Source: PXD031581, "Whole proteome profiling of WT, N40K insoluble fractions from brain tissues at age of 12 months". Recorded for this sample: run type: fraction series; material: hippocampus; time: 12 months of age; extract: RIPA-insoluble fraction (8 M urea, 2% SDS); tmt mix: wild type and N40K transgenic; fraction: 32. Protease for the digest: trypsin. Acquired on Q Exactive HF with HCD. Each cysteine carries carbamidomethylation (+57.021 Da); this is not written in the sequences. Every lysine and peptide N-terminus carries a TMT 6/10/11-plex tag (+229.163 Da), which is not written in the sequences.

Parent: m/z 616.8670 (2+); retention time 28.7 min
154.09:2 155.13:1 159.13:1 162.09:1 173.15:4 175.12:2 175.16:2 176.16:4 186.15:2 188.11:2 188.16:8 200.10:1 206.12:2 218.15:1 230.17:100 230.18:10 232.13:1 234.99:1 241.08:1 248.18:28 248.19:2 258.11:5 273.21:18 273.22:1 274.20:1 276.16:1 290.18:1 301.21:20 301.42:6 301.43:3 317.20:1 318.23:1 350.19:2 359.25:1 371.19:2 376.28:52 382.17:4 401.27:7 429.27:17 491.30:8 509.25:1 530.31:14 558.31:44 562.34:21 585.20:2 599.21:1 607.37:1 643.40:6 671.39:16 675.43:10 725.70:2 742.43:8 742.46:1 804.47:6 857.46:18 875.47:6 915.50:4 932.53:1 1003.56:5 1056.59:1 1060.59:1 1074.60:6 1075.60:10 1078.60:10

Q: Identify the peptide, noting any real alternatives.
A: AQEIADK
Conf.: 99%

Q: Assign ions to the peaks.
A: 230.17 tag ion | 258.11 int QE | 273.21 a1 | 301.21 b1 | 359.25 y1-NH3 | 371.19 int QEI | 376.28 y1 | 401.27 a2 | 429.27 b2 | 491.30 y2 | 530.31 a3 | 558.31 b3 | 562.34 y3 | 643.40 a4 | 671.39 b4 | 675.43 y4 | 742.43 b5 | 804.47 y5 | 857.46 b6 | 915.50 y6-NH3 | 932.53 y6

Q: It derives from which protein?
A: Astrotactin-1 (Astn1, Q61137), residues 1161 to 1167.